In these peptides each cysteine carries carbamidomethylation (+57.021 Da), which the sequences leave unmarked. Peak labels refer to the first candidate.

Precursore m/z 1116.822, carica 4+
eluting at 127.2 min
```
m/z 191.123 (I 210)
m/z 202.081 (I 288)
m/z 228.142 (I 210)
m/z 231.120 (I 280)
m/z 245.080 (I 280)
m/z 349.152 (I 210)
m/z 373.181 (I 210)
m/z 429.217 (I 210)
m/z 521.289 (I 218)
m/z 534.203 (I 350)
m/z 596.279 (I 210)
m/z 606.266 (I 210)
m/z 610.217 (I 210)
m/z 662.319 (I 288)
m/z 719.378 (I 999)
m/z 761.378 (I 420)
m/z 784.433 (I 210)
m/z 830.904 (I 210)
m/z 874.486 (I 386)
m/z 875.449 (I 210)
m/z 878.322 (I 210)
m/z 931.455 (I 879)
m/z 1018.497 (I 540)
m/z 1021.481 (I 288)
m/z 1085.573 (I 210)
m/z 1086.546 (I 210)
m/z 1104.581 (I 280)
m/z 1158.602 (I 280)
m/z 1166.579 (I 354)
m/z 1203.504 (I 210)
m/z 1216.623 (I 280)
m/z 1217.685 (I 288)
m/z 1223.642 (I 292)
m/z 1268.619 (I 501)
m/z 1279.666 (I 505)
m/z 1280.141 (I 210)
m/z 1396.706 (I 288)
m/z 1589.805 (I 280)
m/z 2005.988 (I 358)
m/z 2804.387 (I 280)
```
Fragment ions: [(719.378, "y6"), (931.455, "y8 +PD"), (1018.497, "y9 +S"), (1268.619, "y11 +HL"), (1396.706, "y12 +K"), (2005.988, "y17"), (1166.579, "y20^2 +NLV"), (1279.666, "y22^2 +IL"), (662.319, "b6"), (761.378, "b7 +V"), (830.904, "b15^2"), (429.217, "b8-17^2"), (1085.573, "b10-18"), (1086.546, "b10-17"), (1589.805, "b28-18^2"), (349.152, "int. GQY")]
Best match: AFAEDKVIQTLADEEFVILNLVYETTDKHLSPDGQYVPR (confidence 0.90)
PTMs: none
Elemental formula: C202H311N49O65
Theoretical neutral mass: 4463.2537 Da
Bonds covered: 11 of 38
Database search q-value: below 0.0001
Precursor neutral mass: 4463.259 Da

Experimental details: Sample from Cyprinus carpio. Sample details: material: skin mucus; treatment: Ichthyophthirius multifiliis exposure by cohabitation; time: 1 day post-exposure; group: exposed 1 day. The peptides result from digestion with trypsin. Measurements were performed with TripleTOF 5600 as the instrument.